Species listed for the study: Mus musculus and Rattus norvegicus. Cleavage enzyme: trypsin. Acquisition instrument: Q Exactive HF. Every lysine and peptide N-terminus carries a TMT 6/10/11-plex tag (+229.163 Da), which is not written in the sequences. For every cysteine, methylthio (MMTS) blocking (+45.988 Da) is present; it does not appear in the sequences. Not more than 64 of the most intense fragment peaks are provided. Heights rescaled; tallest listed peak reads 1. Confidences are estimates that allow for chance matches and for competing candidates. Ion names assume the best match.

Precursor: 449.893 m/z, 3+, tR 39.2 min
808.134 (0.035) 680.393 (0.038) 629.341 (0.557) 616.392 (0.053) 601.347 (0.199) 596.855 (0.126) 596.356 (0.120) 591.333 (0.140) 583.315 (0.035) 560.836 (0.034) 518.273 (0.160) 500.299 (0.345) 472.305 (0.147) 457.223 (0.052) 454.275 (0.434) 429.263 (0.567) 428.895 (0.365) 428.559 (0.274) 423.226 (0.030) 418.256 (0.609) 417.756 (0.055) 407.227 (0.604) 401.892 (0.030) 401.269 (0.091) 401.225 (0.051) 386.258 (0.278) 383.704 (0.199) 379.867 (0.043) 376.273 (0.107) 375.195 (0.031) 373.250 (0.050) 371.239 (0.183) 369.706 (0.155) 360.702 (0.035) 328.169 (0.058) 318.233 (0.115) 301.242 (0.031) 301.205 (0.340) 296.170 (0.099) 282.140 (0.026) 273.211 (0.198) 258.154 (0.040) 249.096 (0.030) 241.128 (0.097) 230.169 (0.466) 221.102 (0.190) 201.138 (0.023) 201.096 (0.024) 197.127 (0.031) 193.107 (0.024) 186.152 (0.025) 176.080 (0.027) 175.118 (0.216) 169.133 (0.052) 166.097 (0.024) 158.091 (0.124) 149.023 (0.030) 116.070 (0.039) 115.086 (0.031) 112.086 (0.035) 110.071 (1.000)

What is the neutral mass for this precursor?
Neutral mass = 3 × (m/z − 1.00728) = 1346.657 Da.

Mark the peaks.
* 175.118 = y1+ +R
* 301.205 = b1+ +A
* 429.263 = b2+ +Q
* 500.299 = b3+ +A
* 629.341 = b4+ +E
* 383.704 = b5++ +H
* 457.223 = b6++ +M[+15.9949]
* 158.091 = y1-NH3+
* 258.154 = y2-CH4SO+
* 371.239 = y3-CH4SO+
* 518.273 = y4-CH4SO+
* 273.211 = a1+
* 401.269 = a2+
* 472.305 = a3+
* 601.347 = a4+
* 428.559 = prec-CH4SO+++
* 110.071 = immonium H
* 112.086 = immonium R-NH3
* 230.169 = whole tag
* 428.895 = prec-CH4SO+++ M+1

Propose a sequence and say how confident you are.
AQAEHM[+15.9949]LM[+15.9949]R, high

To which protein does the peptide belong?
1-phosphatidylinositol 4,5-bisphosphate phosphodiesterase gamma-1 (Plcg1, Q62077, Mus musculus), residues 676 to 684 (shared; other genes: 1).